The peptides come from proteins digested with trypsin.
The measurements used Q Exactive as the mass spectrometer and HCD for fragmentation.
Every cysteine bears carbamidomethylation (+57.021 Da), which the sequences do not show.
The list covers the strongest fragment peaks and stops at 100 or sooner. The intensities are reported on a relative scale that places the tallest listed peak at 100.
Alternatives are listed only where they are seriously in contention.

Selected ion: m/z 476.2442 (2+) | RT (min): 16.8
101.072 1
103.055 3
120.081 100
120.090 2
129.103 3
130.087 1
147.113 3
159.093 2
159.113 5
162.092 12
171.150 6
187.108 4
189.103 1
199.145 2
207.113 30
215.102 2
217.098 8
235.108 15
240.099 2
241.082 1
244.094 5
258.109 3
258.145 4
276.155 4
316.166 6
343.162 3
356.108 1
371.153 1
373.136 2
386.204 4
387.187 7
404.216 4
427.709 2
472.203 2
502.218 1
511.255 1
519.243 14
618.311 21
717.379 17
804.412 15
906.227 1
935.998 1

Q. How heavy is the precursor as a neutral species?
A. First m/z − 1.00728, then × 2: 950.474 Da.

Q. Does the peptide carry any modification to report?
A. No.

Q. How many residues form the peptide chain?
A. Its length is 8 residues.

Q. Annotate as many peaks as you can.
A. 147.113 (y1 +K), 276.155 (y2 +E), 404.216 (y3 +Q), 519.243 (y4 +D), 618.311 (y5 +V), 717.379 (y6 +V), 804.412 (y7 +S), 235.108 (b2 +FS), 129.103 (y1-H2O), 130.087 (y1-NH3), 258.145 (y2-H2O), 386.204 (y3-H2O), 387.187 (y3-NH3), 502.218 (y4-NH3), 217.098 (b2-H2O), 316.166 (b3-H2O), 207.113 (a2), 159.113 (internal SV-CO), 171.150 (internal VV-CO), 187.108 (internal SV), 199.145 (internal VV), 215.102 (internal VD), 240.099 (internal QE-H2O), 244.094 (internal DQ), 258.109 (internal QE), 343.162 (internal VDQ), 373.136 (internal DQE), 472.203 (internal VDQE), 101.072 (immonium Q), 120.081 (immonium F)

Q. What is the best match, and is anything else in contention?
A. FSVVDQEK
Certainty: confident

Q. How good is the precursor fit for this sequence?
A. Since the calculated m/z is 476.2427, the error works out to +3.1 ppm.

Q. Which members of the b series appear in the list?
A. b2.

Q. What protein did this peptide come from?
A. Beta-enolase (ENO3, B5DGQ7), residues 82 to 89 (shared; other genes: 2).